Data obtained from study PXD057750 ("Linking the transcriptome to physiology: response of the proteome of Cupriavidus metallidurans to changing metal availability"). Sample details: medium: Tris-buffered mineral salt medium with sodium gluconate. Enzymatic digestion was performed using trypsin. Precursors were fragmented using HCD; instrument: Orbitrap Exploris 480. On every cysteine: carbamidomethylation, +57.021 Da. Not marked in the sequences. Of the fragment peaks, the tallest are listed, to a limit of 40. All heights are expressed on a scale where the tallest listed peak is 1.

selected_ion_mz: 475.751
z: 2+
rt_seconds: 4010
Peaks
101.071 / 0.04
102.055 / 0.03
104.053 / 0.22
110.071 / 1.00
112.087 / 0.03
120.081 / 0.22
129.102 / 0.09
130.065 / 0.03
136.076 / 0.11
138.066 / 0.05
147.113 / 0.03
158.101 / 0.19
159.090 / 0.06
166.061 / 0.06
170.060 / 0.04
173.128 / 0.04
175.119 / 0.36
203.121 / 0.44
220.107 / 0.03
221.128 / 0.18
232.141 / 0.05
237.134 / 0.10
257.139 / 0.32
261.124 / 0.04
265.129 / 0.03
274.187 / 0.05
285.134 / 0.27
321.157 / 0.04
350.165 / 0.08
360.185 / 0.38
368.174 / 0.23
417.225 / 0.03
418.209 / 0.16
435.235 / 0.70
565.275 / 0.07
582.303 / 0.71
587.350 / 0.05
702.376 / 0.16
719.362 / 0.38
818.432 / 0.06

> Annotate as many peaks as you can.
[(102.055, "Imm-E"), (112.087, "Imm-R-NH3"), (120.081, "Imm-F"), (175.119, "y(1)"), (221.128, "a(2)"), (232.141, "y(2)"), (587.350, "y(5)"), (702.376, "y(6)"), (719.362, "b(6)")]

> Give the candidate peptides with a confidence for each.
1) TFDELIGR: 0.98

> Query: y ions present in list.
y1, y2, y5 and y6.

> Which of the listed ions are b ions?
b6.

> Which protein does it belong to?
Glutamate synthase [NADPH] large chain (gltB, Q1LI91), residues 1276 to 1283.

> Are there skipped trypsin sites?
It has none.